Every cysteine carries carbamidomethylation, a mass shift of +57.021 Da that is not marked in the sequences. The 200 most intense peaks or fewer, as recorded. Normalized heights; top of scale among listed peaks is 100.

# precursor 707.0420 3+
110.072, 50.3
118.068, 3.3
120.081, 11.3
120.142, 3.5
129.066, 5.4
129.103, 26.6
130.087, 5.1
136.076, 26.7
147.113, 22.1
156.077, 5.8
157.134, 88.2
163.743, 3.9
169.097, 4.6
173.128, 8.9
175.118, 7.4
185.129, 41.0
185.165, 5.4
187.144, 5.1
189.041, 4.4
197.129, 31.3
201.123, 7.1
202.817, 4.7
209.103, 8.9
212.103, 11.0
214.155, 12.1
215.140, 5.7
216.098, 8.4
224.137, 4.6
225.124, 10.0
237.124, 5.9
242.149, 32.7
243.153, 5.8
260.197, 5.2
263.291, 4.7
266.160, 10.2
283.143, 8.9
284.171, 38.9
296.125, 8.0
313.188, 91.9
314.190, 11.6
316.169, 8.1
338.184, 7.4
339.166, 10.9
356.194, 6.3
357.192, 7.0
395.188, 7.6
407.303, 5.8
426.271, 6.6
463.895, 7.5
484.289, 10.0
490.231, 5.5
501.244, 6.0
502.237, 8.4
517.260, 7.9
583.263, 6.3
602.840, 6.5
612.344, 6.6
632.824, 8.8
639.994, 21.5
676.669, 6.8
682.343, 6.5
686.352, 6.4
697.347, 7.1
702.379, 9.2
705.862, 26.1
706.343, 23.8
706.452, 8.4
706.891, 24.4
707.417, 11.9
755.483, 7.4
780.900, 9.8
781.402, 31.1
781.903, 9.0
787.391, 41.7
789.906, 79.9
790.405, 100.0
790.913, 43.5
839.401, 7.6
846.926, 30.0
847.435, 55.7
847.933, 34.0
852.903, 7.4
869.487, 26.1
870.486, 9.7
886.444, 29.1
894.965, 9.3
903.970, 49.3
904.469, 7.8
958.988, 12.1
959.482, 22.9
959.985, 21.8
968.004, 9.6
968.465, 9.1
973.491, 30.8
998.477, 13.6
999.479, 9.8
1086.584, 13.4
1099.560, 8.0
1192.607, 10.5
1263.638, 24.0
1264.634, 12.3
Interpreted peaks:
y1 +K	147.113
y2 +H	284.171
y4 +SI	484.289
y8	869.487
y11 +DAH	1192.607
y12 +A	1263.638
y15^2+ +PAF	789.906
y16^2+ +N	846.926
b2 +AI	185.129
b3 +Q	313.188
b4 +I	426.271
y1-18	129.103
y1-17	130.087
y2-18	266.160
y13-17^2+	697.347
y15-18^2+	780.900
y18-17^2+	958.988
a2	157.134
internal PA	169.097
internal SI-28	173.128
internal SI	201.123
internal AH	209.103
internal NP	212.103
internal IQ-28	214.155
internal IQ	242.149
internal NPA	283.143
internal SIH	338.184
internal QIN	356.194
immonium H	110.072
immonium F	120.081
internal IQ iso1	243.153
b3 iso1	314.190
y15-18^2+ iso1	781.402
y15-18^2+ iso2	781.903
y15^2+ iso1	790.405
y15^2+ iso2	790.913
y8 iso1	870.486
y18-17^2+ iso1	959.482
y18-17^2+ iso2	959.985
y12 iso1	1264.634
Hits:
1) AIQINPAFADAHSNLASIHK picked at isotope +1 0.90
Modifications: none
Molecular formula: C94H148N28O28
Calculated monoisotopic mass: 2117.1018 Da
Matched intensity: 57%
Backbone bonds with an ion: 10 of 19
Taxon: Homo sapiens

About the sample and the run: The sample was prepared from Homo sapiens. Digestion of the proteins employed trypsin. The method of fragmentation was HCD.